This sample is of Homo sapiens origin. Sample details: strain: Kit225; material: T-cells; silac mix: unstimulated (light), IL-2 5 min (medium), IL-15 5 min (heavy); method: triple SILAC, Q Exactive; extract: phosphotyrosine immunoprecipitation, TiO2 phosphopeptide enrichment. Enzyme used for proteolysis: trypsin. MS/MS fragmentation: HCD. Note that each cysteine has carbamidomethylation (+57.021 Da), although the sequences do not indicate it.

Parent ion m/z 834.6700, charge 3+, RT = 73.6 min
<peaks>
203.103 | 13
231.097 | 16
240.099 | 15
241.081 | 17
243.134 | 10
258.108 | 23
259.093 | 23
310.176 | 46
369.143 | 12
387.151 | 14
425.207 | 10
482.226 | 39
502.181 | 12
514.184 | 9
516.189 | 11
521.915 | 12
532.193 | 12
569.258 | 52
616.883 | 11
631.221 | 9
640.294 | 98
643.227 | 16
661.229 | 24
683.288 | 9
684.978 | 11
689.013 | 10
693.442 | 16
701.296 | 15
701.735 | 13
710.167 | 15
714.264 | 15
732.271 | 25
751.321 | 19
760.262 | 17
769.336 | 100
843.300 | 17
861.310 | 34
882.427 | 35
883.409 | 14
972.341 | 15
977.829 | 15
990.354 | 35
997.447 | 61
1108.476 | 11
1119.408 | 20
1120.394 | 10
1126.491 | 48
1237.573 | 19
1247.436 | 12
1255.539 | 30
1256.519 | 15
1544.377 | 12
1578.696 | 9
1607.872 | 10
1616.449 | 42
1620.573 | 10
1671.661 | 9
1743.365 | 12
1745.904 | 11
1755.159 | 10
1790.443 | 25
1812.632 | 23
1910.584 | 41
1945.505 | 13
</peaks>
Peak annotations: 310.176 [y2] | 425.207 [y3] | 482.226 [y4] | 569.258 [y5] | 640.294 [y6] | 769.336 [y7] | 882.427 [y8] | 997.447 [y9] | 1126.491 [y10] | 1255.539 [y11] | 231.097 [b2] | 532.193 [b5] | 661.229 [b6] | 732.271 [b7] | 861.310 [b8] | 990.354 [b9] | 1119.408 [b10] | 1620.573 [b14] | 751.321 [y7-H2O] | 1108.476 [y10-H2O] | 683.288 [y12-H2O^2] | 514.184 [b5-H2O] | 643.227 [b6-H2O] | 714.264 [b7-H2O] | 843.300 [b8-H2O] | 972.341 [b9-H2O] | 203.103 [a2] | 240.099 [int. EQ-H2O] | 241.081 [int. EE-H2O] | 243.134 [int. LE] | 258.108 [int. EQ] | 259.093 [int. EE] | 369.143 [int. EEQ-H2O] | 387.151 [int. EEQ] | 502.181 [int. QEEN[Deamidated]]
Peptide matches:
1) TEGDEEAEEEQEEN[Deamidated]LEASGDYK [near certain]
Elemental formula: C100H148N24O51
Calculated monoisotopic mass: 2500.9725 Da
Precursor error: +6.2 ppm
Bonds covered: 17 of 21
From protein: X-ray repair cross-complementing protein 6 (XRCC6, P12956)
Taxon: Homo sapiens
Neutral mass: 2500.988 Da